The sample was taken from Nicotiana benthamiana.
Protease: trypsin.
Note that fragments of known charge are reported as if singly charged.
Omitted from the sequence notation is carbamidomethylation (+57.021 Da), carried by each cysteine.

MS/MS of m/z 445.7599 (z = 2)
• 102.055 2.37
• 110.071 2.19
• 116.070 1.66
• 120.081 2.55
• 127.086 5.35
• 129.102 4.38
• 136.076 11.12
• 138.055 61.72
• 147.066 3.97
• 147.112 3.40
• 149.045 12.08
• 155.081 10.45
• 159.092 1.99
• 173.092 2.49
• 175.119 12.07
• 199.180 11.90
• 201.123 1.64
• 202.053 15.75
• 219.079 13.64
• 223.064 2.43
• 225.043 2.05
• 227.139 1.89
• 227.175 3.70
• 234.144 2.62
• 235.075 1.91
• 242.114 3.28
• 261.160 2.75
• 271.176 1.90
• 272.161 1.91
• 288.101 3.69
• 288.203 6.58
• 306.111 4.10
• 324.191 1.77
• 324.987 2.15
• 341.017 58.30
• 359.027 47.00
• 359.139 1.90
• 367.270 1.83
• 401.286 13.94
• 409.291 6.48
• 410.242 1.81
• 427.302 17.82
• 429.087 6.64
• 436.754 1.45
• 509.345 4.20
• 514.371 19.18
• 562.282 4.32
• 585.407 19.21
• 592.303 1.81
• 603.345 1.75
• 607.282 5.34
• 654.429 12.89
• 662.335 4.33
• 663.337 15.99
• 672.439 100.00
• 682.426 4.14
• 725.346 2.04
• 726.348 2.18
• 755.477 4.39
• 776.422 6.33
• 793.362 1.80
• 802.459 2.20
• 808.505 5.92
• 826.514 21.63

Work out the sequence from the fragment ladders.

At charge 2+, a precursor m/z of 445.7599 gives a neutral mass of 889.505 Da.

y ladder, read from the C-terminal end, beginning with water plus a proton (19.018):
y1 175.119: +156.101 = R
y2 288.203: +113.084 = L/I
y3 401.286: +113.083 = L/I
y4 514.371: +113.085 = L/I
y5 585.407: +71.036 = A
y6 672.439: +87.032 = S
From: last y ion; to: whole peptide (MH+); difference: 218.07 = a gap consistent with A + M(+15.99), or M + S

b ions, from the N-terminus, starting at a proton (1.007):
b2 219.079: +218.072 = a gap consistent with A + M(+15.99), or M + S
b3 306.111: +87.032 = S

So far the sequence reads [gap 218.072]SALLLR, with masses in place of the unread parts. Any L could be I.

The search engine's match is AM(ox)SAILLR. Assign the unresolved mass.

218.072 = AM(ox) (calculated 218.073)
Whole peptide: calculated 889.506 Da, measured 889.505.

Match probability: 99%
Labelled peaks: b2-CH4SO+ 155.081, y1+ 175.119, b2+ 219.079, b3-CH4SO+ 242.114, y2-NH3+ 271.176, int. SAI 272.161, b3-H2O+ 288.101, y2+ 288.203, b3+ 306.111, b4-H2O+ 359.139, y3+ 401.286, y7++ 410.242, prec-H2O++ 436.754, y4+ 514.371, y5+ 585.407, y6-H2O+ 654.429, y6+ 672.439, y7-CH4SO+ 755.477